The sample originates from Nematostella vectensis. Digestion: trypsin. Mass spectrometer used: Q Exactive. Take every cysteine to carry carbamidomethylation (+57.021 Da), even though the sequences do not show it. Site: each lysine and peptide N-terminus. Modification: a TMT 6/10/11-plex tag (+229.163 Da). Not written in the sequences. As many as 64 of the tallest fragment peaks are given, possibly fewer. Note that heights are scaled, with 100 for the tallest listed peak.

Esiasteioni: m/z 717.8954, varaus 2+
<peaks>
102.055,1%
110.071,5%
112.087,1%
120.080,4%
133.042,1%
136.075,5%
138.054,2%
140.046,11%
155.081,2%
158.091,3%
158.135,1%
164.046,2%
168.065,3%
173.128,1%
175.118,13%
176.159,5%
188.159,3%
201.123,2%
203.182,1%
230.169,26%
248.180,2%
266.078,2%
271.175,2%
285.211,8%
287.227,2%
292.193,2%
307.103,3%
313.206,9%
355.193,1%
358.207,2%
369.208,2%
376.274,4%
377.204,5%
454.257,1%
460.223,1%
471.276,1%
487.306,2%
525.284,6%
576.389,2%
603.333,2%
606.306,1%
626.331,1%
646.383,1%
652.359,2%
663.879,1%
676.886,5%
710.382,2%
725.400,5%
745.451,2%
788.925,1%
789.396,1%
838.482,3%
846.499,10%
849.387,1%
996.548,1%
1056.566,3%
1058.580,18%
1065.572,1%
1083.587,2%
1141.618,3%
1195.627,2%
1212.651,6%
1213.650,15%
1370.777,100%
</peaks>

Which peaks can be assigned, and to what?
230.169: cleaved tag
1058.580: y10
175.118: y1
846.499: y8
525.284: b3-CH4SO
377.204: b1
725.400: b5-CH4SO
838.482: b6-CH4SO
158.091: y1-NH3
1083.587: b9-CH4SO
358.207: y3-NH3
745.451: y7
271.175: y2-NH3
626.331: b4-CH4SO
112.087: immonium R-NH3
996.548: b8-CH4SO
646.383: y6
789.396: b5

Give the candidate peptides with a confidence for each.
M(+15.99)PDTVLSASLR, 99%

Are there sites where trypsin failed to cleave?
The peptide contains none.

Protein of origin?
Uncharacterized protein (NEMVEDRAFT_v1g240580, A7RTJ6), residues 181 to 191.

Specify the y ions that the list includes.
y1, y6, y7, y8 and y10.